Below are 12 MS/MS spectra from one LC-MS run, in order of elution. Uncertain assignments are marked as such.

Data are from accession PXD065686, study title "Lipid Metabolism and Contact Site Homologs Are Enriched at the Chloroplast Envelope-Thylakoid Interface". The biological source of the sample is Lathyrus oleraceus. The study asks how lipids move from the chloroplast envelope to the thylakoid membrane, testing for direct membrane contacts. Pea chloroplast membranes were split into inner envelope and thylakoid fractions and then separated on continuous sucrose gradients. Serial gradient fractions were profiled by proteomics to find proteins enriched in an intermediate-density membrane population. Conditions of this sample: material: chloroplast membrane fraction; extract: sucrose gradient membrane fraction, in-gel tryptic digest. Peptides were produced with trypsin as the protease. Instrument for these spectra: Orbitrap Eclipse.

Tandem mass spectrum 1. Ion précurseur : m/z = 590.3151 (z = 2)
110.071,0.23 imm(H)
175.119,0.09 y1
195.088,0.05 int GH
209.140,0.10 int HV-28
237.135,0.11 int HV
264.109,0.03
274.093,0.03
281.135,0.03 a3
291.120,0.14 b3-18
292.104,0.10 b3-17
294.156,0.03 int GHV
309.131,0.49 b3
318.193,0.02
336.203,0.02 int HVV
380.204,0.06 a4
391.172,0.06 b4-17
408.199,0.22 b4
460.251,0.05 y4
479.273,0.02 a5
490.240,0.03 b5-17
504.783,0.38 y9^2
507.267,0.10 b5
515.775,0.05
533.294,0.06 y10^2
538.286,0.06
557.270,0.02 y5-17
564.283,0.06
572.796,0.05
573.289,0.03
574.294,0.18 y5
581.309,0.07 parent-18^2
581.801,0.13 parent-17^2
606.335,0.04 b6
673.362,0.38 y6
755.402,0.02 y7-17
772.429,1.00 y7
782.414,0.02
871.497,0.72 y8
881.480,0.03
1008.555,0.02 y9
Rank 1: NGHVVVNGVER
Assignment confidence: 0.99
Precursor error: +0.0 ppm | Order not shown by the fragments: G8-E10

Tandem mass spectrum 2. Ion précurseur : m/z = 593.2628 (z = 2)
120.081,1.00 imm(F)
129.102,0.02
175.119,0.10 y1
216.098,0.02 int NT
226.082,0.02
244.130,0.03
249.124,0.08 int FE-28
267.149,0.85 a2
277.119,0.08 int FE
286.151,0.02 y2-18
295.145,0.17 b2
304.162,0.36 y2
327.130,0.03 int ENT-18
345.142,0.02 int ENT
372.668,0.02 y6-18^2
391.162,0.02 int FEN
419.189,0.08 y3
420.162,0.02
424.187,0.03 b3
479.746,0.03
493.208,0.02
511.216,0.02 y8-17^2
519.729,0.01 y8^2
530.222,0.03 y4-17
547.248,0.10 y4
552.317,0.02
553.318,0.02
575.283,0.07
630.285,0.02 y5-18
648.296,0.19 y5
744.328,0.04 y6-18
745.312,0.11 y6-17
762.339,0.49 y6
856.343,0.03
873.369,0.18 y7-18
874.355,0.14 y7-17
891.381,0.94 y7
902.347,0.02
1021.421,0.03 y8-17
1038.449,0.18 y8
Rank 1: FFENTQDER
Assignment confidence: 0.99
Precursor error: +1.0 ppm | Order not shown by the fragments: none

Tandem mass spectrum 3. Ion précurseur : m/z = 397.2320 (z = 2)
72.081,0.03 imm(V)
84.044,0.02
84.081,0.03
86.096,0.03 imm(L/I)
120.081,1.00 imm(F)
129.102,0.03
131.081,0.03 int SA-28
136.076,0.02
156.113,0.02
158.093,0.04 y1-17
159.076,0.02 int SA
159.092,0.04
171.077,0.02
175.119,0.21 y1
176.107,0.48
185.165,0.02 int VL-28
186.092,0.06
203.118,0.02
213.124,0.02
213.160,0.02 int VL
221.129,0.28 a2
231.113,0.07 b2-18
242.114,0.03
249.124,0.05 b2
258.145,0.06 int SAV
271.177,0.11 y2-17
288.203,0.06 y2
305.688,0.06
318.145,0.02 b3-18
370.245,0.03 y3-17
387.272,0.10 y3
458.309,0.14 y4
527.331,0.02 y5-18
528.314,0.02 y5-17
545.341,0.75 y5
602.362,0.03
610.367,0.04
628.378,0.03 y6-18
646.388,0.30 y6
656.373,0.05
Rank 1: FTSAVLR
Assignment confidence: 0.99
Precursor error: +0.1 ppm | Order not shown by the fragments: none

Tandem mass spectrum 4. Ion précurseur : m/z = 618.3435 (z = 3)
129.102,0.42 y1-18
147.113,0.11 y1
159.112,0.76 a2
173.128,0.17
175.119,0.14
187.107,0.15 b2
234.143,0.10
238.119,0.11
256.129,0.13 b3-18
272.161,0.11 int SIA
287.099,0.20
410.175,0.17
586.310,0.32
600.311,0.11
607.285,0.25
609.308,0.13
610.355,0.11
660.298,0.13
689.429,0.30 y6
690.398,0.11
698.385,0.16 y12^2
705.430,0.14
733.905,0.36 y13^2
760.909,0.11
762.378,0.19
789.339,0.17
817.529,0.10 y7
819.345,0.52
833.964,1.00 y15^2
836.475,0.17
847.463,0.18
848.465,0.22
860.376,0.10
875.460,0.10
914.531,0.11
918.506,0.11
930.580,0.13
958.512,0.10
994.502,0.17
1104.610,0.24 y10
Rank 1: SVSIAYKGDDKPGFLKK
Assignment confidence: 0.90
Precursor error: -0.4 ppm | Order not shown by the fragments: S1-V2, S3-I4, Y6-K7, G8-D10, P12-K16

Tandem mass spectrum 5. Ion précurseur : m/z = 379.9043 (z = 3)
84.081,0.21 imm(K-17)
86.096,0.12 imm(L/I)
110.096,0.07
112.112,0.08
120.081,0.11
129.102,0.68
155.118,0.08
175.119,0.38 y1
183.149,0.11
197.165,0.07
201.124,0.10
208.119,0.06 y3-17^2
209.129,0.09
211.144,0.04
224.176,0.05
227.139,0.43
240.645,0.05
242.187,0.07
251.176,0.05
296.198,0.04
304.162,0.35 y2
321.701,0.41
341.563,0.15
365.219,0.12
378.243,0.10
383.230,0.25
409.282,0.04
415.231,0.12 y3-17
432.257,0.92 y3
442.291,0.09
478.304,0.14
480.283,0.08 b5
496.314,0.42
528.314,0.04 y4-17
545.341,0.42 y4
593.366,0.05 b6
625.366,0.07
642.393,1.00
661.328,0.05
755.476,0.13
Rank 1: VPPVSLIKER
Assignment confidence: 0.99
Precursor error: -0.6 ppm | Order not shown by the fragments: V1-S5

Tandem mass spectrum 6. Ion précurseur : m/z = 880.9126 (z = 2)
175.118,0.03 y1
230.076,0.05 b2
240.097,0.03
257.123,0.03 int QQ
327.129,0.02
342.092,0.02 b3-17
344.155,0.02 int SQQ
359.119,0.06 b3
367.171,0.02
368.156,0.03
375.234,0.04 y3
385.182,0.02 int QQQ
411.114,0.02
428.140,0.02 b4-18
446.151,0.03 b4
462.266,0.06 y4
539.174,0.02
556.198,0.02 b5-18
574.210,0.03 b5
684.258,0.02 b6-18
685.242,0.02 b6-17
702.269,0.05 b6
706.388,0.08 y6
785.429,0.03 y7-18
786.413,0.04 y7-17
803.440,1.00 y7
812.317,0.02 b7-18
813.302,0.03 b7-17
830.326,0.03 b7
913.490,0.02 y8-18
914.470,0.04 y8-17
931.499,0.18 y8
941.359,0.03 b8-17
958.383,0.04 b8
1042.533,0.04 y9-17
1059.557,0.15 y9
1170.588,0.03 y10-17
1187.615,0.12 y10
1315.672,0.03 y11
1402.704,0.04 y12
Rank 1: DNESQQQQPPFSSLR
Assignment confidence: 0.99
Precursor error: -1.1 ppm | Order not shown by the fragments: D1-N2, P10-F11, S13-L14

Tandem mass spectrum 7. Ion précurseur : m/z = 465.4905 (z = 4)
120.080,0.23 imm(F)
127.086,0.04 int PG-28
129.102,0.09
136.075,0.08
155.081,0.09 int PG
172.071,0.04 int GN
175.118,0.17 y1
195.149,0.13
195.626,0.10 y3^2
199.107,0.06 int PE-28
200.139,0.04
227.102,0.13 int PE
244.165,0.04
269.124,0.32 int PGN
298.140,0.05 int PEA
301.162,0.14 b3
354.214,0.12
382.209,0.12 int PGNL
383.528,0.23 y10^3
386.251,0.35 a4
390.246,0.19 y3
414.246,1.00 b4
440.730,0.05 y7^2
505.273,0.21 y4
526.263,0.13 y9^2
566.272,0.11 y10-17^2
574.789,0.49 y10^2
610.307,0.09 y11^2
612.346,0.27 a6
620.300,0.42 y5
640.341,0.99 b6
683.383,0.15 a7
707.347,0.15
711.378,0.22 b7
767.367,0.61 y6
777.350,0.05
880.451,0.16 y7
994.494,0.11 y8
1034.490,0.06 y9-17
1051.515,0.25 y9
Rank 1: RSGLPEAPGNLFDDSKR
Assignment confidence: 0.99
Precursor error: -0.2 ppm | Order not shown by the fragments: R1-G3, P5-E6, S15-K16

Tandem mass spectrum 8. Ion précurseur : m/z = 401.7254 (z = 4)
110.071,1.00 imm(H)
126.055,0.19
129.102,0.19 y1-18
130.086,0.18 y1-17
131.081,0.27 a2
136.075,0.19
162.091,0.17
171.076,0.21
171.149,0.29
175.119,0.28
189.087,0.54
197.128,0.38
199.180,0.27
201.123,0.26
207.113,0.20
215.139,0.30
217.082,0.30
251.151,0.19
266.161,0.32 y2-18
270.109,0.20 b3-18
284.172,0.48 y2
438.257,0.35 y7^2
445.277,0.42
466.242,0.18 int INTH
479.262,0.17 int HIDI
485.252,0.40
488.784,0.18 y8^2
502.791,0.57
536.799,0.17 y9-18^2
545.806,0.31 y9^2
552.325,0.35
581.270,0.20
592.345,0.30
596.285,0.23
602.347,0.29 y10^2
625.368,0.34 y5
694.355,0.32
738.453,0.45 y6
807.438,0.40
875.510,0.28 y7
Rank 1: ASEIINTHIDILHK
Assignment confidence: 0.99
Precursor error: -0.3 ppm | Order not shown by the fragments: A1-I4, D10-L12, H13-K14

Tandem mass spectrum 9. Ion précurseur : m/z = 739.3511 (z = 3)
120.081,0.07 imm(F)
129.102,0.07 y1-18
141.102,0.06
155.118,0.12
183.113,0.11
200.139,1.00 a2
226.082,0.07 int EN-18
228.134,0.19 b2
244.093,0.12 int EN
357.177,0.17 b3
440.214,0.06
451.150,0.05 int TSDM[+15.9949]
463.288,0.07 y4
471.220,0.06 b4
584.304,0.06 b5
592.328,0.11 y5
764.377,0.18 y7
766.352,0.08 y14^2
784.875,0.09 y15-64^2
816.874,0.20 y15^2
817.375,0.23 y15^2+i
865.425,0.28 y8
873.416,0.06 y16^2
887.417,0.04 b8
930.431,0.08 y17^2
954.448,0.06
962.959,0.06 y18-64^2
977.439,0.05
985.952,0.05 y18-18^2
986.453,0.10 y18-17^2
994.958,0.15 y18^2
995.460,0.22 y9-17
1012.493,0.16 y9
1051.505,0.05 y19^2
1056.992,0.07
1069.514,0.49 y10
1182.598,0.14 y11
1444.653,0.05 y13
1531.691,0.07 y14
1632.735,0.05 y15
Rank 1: NIENITSDM[+15.9949]LGFTGDESTKK
Assignment confidence: 0.99
Precursor error: +0.0 ppm | Order not shown by the fragments: G14-D15, S17-K20

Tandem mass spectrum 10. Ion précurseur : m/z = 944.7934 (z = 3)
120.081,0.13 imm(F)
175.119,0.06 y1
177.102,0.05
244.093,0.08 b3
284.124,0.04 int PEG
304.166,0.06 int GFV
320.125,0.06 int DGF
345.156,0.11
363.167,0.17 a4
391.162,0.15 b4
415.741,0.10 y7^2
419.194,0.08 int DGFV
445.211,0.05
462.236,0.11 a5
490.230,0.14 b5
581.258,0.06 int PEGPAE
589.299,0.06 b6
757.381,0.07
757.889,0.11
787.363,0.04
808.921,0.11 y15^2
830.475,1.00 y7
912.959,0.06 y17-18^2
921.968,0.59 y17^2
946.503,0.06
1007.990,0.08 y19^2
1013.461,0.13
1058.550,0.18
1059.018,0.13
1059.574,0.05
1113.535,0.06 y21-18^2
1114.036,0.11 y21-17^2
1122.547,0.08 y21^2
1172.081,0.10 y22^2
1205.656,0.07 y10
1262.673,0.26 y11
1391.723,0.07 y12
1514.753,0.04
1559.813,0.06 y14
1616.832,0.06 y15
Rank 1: ADGFVVQTGDPEGPAEGFIDPSTEKIR
Assignment confidence: 0.99
Precursor error: -1.1 ppm | Order not shown by the fragments: A1-G3, Q7-T8, G9-D10, P11-E12, P14-A15, F18-D20, P21-I26

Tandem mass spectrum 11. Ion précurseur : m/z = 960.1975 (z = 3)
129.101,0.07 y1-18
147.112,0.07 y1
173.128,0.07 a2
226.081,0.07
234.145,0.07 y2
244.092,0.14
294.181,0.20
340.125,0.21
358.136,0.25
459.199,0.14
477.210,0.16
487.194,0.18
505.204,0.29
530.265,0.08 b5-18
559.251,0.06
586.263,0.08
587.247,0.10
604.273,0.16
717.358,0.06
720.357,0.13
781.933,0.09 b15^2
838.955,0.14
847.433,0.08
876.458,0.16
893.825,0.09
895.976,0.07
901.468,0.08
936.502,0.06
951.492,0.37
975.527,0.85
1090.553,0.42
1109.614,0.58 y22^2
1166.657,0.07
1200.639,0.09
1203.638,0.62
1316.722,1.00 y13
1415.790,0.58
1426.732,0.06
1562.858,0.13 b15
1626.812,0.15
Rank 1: TVVM[+15.9949]TIPSHVASPLLRPLSSTAADALSK
Assignment confidence: 0.60
Competing matches: other (confidence 0.40)
Likely also present: ENNFVILDVRPEAEFK, 2+, precursor 960.50. Ions: 244.092 is b2 | 294.181 is y2 | 358.136 is b3 | 505.204 is b4 | 604.273 is b5 | 717.358 is b6 | 720.357 is y6 | 876.458 is y7 | 975.527 is y8 | 1090.553 is y9 | 1200.639 is b10 | 1203.638 is y10 | 1415.790 is y12 | 1426.732 is b12 | 1626.812 is b14

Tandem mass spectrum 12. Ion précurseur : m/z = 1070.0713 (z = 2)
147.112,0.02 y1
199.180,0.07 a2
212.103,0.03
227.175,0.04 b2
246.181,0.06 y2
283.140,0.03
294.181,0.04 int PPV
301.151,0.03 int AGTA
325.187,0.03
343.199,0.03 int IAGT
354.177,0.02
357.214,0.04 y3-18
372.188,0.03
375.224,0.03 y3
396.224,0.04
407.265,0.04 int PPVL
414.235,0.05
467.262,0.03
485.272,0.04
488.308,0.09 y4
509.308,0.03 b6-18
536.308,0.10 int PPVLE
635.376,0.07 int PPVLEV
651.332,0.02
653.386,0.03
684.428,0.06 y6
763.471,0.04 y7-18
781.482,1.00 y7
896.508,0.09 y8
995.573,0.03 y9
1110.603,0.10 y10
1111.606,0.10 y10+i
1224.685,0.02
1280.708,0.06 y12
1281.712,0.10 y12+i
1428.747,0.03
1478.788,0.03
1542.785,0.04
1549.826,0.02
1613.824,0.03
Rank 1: IIAGTAANM[+15.9949]GIDVDPPVLEVK
Assignment confidence: 0.99
Precursor error: -0.6 ppm | Order not shown by the fragments: A3-M9, G10-I11, P16-V17